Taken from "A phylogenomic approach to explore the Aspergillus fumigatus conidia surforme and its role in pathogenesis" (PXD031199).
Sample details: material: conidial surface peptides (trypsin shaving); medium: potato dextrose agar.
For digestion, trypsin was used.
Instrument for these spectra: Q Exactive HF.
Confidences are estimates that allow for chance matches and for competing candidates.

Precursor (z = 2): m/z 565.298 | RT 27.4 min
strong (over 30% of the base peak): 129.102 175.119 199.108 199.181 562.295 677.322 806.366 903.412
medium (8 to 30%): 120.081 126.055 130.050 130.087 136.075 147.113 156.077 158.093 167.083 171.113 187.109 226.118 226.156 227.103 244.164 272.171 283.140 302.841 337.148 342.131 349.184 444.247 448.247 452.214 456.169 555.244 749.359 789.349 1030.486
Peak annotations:
  175.119 y1
  349.184 y3
  448.247 y4
  562.295 y5
  677.322 y6
  806.366 y7
  903.412 y8
  452.214 y8++
  158.093 y1-NH3
  199.181 a2
  187.109 internal-VS
  199.108 internal-PE-CO
  227.103 internal-PE
  342.131 internal-PED
  555.244 internal-PEDNV
What it could be:
- ILPEDNVSSR	secure
Mods: none | Monoisotopic mass: 1128.5775 Da | Bonds covered: 7 of 9 | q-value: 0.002 | Precursor neutral mass: 1128.581 Da | Specificity: one end was not made by the enzyme